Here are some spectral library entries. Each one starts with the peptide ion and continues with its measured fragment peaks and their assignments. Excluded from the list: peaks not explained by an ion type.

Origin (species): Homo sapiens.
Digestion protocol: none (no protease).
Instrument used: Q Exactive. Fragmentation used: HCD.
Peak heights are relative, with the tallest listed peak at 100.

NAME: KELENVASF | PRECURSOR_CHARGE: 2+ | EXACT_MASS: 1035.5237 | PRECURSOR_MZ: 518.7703
Product m/z, rel. int. %, label
72.082, 76, immonium V
84.081, 30, immonium K-NH3
86.097, 83, immonium L/I
87.056, 13, immonium N
102.056, 14, immonium E
120.081, 65, immonium F
159.077, 10, int AS
166.086, 100, y1
216.098, 15, int EN-CO
235.108, 12, y2-H2O
244.093, 33, int EN
253.118, 91, y2
357.175, 11, int LEN
614.316, 18, b5
713.383, 23, b6
767.393, 15, b7-NH3
784.419, 20, b7
871.453, 9, b8
Estimated confidence: 0.99

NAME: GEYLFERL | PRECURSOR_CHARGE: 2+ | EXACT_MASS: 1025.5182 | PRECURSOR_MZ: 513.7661
Product m/z, rel. int. %, label
84.045, 5, immonium E-H2O
86.097, 60, immonium L/I
102.055, 9, immonium E
120.081, 22, immonium F
132.102, 17, y1
136.076, 98, immonium Y
159.077, 31, a2
187.071, 32, b2
249.160, 24, int YL-CO
277.155, 8, int YL
288.203, 7, y2
350.134, 24, b3
417.247, 15, y3
504.762, 4, p-H2O++
564.314, 100, y4
677.397, 50, y5
840.461, 40, y6
Estimated confidence: 0.99

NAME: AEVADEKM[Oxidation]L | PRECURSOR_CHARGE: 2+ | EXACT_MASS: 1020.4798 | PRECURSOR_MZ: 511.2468
Product m/z, rel. int. %, label
72.081, 98, immonium V
84.045, 9, immonium E-H2O
84.081, 17, immonium K-NH3
86.097, 63, immonium L/I
102.055, 17, immonium E
132.102, 18, y1
159.077, 11, int AD-CO
171.113, 11, int VA
173.092, 62, a2
187.071, 15, int AD
201.087, 100, b2
201.123, 10, int EV-CO
215.139, 12, y2-CH4SO
229.118, 9, int EV
272.160, 18, a3
279.137, 13, y2
300.155, 18, b3
407.233, 10, y3
536.275, 12, y4
651.301, 21, y5
722.339, 36, y6
821.406, 26, y7
Estimated confidence: 0.99

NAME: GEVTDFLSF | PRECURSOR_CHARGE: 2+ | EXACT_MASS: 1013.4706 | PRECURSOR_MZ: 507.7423
Product m/z, rel. int. %, label
72.081, 52, immonium V
86.097, 83, immonium L/I
102.055, 11, immonium E
120.081, 76, immonium F
159.077, 24, a2
166.086, 100, y1
187.071, 36, b2
235.108, 12, y2-H2O
253.118, 62, y2
286.140, 11, b3
348.193, 8, y3-H2O
364.150, 18, int TDF
649.281, 8, b6
Estimated confidence: 0.99

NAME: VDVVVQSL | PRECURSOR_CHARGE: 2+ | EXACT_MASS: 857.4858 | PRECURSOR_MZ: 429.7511
Product m/z, rel. int. %, label
60.045, 9, immonium S
72.082, 67, immonium V
84.045, 10, immonium Q-NH3
86.097, 100, immonium L/I
101.071, 10, immonium Q
132.102, 40, y1
187.108, 21, a2
199.145, 7, int VV
201.124, 8, y2-H2O
215.102, 10, b2
219.134, 33, y2
228.135, 8, int VQ
314.171, 25, b3
329.181, 6, y3-H2O
413.238, 24, b4
Estimated confidence: 0.98